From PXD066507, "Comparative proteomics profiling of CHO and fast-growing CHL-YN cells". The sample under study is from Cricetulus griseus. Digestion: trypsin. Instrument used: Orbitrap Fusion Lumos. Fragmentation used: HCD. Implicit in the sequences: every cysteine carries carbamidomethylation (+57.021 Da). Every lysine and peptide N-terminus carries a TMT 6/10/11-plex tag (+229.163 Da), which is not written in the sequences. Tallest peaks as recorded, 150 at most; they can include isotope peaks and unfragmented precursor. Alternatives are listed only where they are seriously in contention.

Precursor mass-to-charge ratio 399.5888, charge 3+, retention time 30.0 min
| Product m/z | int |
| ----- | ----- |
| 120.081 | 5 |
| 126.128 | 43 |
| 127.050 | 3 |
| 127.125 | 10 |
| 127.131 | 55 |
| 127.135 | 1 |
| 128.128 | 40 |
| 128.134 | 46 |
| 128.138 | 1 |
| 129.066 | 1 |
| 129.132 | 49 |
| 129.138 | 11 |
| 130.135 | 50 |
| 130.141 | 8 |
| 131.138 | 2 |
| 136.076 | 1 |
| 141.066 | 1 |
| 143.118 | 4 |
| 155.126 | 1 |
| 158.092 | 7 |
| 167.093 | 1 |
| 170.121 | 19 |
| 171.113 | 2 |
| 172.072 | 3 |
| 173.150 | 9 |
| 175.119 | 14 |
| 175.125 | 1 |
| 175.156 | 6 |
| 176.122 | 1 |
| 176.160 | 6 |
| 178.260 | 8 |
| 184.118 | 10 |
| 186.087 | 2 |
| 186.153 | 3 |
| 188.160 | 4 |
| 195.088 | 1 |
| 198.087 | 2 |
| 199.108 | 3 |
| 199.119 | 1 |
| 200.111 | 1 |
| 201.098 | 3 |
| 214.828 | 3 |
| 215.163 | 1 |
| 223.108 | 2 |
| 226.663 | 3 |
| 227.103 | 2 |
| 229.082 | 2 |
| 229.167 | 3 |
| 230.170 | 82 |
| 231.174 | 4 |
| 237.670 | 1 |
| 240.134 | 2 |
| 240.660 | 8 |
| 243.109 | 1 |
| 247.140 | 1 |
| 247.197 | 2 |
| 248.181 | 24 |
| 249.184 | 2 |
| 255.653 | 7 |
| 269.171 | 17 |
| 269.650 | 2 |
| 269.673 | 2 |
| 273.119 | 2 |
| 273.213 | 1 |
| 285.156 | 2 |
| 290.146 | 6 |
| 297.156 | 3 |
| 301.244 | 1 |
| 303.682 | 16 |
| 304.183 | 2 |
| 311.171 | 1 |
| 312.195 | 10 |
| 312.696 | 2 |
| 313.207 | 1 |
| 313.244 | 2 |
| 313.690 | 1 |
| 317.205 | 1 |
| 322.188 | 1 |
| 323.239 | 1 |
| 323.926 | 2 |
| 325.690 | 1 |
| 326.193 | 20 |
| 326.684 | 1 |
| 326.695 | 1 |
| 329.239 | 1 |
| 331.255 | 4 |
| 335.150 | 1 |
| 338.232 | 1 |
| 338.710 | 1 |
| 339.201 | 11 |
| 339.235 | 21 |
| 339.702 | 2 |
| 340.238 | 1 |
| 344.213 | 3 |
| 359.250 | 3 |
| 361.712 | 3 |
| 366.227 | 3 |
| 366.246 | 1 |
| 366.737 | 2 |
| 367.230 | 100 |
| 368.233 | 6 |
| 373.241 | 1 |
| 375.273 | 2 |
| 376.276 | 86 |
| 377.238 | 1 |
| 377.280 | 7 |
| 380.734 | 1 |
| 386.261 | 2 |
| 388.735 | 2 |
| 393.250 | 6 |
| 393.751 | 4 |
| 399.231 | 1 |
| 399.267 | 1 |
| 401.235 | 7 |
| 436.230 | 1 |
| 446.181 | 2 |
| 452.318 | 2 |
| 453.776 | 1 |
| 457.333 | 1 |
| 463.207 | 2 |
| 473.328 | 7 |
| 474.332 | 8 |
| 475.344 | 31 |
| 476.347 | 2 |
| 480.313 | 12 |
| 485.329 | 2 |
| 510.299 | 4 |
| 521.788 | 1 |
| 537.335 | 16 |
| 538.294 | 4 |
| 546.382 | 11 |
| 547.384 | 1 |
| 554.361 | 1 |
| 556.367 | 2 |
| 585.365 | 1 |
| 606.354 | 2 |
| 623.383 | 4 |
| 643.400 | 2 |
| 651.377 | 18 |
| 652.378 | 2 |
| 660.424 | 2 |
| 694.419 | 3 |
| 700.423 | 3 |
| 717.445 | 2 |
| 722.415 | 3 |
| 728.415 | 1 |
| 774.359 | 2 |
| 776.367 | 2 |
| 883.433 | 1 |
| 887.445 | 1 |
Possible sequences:
1) HLGNAVK (99%)
Modifications: only the fixed ones | Formula: C48[13C]8H95N13[15N]2O13 | Error: +0.2 ppm | Matched intensity: 73% | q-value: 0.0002 | Observed mass: 1195.745 Da | Stretches of unproven order: none
Explained peaks: 126.13 (reporter ion), 127.13 (reporter ion), 127.13 (reporter ion), 127.14 (reporter ion), 128.13 (reporter ion), 128.13 (reporter ion), 128.14 (reporter ion), 129.13 (reporter ion), 129.14 (reporter ion), 130.14 (reporter ion), 130.14 (reporter ion), 131.14 (reporter ion), 143.12 (internal LG-CO), 158.09 (internal NA-CO), 171.11 (internal LG), 172.07 (internal GN), 184.12 (b1++), 186.09 (internal NA), 230.17 (tag ion), 231.17 (tag ion 13C), 240.66 (b2++), 243.11 (internal GNA), 269.17 (b3++), 269.67 (b3++ 13C), 285.16 (internal LGN), 326.19 (b4++), 326.70 (b4++ 13C), 339.24 (a1+), 340.24 (a1+ 13C), 359.25 (y1-NH3+), 361.71 (b5++), 367.23 (b1+), 368.23 (b1+ 13C), 376.28 (y1+), 377.28 (y1+ 13C), 452.32 (a2+), 457.33 (y2-H2O+), 475.34 (y2+), 476.35 (y2+ 13C), 480.31 (b2+), 537.34 (b3+), 546.38 (y3+), 547.38 (y3+ 13C), 623.38 (a4+), 643.40 (y4-NH3+), 651.38 (b4+), 652.38 (b4+ 13C), 660.42 (y4+), 694.42 (a5+), 700.42 (y5-NH3+), 717.45 (y5+), 722.42 (b5+)